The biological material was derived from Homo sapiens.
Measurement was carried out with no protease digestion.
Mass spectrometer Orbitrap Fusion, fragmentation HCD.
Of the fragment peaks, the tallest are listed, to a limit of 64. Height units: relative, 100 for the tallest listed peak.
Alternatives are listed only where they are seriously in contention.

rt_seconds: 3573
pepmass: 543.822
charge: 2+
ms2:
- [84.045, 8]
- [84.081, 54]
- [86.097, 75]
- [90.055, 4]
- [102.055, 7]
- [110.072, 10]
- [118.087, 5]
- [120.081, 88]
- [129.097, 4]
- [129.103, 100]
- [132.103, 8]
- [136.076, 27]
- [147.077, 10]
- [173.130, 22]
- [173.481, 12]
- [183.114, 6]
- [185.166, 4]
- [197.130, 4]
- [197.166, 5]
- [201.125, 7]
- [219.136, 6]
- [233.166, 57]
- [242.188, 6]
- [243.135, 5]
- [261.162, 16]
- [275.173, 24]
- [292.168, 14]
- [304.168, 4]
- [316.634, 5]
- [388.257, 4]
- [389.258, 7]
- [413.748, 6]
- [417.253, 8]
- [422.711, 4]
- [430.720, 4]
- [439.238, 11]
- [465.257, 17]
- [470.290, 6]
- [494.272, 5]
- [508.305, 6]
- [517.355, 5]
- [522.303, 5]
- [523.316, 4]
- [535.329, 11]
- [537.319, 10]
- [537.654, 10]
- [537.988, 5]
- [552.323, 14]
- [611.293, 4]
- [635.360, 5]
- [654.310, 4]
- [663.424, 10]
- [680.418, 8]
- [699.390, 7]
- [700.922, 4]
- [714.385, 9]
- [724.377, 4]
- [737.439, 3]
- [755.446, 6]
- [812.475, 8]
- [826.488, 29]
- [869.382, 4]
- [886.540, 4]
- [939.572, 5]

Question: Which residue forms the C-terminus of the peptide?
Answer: Alanine, written A.

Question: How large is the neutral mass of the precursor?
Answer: Applying (m/z − 1.00728) × 2 yields 1085.629 Da.

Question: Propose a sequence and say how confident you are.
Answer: FLYKFIKGA
Estimated confidence: 0.99
Next best: none close

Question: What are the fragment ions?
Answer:
m/z 84.081: K-NH3 immonium
m/z 86.097: L/I immonium
m/z 90.055: y(1)
m/z 120.081: F immonium
m/z 136.076: Y immonium
m/z 147.077: y(2)
m/z 233.166: a(2)
m/z 242.188: internal IK
m/z 261.162: b(2)
m/z 275.173: y(3)
m/z 292.168: internal YK
m/z 388.257: y(4)
m/z 389.258: internal KFI
m/z 413.748: y(7)++
m/z 439.238: internal YKF
m/z 470.290: y(8)++
m/z 517.355: internal KFIK
m/z 535.329: y(5)
m/z 552.323: b(4)
m/z 663.424: y(6)
m/z 699.390: b(5)
m/z 812.475: b(6)
m/z 826.488: y(7)
m/z 939.572: y(8)

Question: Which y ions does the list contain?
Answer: y1, y2, y3, y4, y5, y6, y7 and y8.